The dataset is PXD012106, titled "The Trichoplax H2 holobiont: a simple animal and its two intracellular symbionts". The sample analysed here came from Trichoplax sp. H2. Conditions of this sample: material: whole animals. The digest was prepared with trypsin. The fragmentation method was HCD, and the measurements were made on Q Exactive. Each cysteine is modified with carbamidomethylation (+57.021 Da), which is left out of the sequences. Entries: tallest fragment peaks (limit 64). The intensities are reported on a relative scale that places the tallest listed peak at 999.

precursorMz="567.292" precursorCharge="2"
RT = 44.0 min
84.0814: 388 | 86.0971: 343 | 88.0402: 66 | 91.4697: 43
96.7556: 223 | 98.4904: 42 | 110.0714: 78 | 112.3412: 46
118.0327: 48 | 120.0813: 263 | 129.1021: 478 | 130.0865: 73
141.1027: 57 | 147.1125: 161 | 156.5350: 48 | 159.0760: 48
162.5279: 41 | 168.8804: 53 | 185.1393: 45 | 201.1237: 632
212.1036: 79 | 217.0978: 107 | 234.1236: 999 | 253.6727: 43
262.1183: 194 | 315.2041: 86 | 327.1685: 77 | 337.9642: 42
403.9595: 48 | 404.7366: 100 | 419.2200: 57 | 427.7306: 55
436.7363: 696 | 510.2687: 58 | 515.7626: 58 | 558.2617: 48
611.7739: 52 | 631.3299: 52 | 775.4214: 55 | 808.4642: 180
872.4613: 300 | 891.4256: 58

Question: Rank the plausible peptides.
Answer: NFPNAM(+15.99)KPAK (99%)

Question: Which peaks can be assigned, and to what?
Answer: imm(K-NH3) = 84.0814, imm(F) = 120.0813, y1-H2O = 129.1021, y1-NH3 = 130.0865, y1 = 147.1125, y2-NH3 = 201.1237, int(PN) = 212.1036, a2 = 234.1236, b2 = 262.1183, y3 = 315.2041, y8-CH4SO++ = 404.7366, y8++ = 436.7363, y9++ = 510.2687, y7 = 775.4214, y8-CH4SO = 808.4642, y8 = 872.4613

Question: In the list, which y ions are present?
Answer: y1, y3, y7, y8 and y9.

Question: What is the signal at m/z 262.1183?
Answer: The annotation at m/z 262.1183 is b2, which stands for the first 2 residues (NF), charge 1+.

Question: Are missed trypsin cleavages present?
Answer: There are none.

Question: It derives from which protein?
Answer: Lysosome-associated membrane glycoprotein 5 (TRIADDRAFT_63491, B3RKY6, Trichoplax adhaerens), residues 179 to 188.